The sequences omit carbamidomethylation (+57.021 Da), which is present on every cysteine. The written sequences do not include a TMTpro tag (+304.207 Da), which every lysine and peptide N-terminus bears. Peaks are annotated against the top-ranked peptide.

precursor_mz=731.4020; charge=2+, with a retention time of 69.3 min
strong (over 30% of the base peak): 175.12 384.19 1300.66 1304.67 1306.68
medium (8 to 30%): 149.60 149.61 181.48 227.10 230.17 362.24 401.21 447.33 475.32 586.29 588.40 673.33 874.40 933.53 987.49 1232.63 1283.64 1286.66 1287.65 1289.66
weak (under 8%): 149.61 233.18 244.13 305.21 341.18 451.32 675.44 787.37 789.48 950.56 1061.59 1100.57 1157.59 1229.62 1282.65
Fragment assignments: 175.12: y1, 401.21: y3, 586.29: y5, 673.33: y6, 787.37: y7, 874.40: y8, 987.49: y9, 1100.57: y10, 362.24: b1, 475.32: b2, 588.40: b3, 675.44: b4, 789.48: b5, 933.53: b7, 1061.59: b8, 384.19: y3-NH3, 447.33: a2, 305.21: tag ion
Candidate: GLLSNSGQPER
Confidence: confident
Mods: only the fixed ones; Formula: C55[13C]7H105N17[15N]2O21; Error: -0.9 ppm; Intensity explained: 35%; Bond coverage: 9 of 10; Neutral mass: 1460.789 Da; Peptide ends: one end was not made by the enzyme

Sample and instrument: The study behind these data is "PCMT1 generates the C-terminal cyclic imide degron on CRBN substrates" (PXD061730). The study's record names Homo sapiens and Mus musculus. Sample details: run type: fraction series; material: hippocampus; tmt channels: wild type and Crbn knockout mice (4 each); fraction: 7. Protein cleavage by trypsin. Fragmentation: HCD; instrument: Orbitrap Eclipse.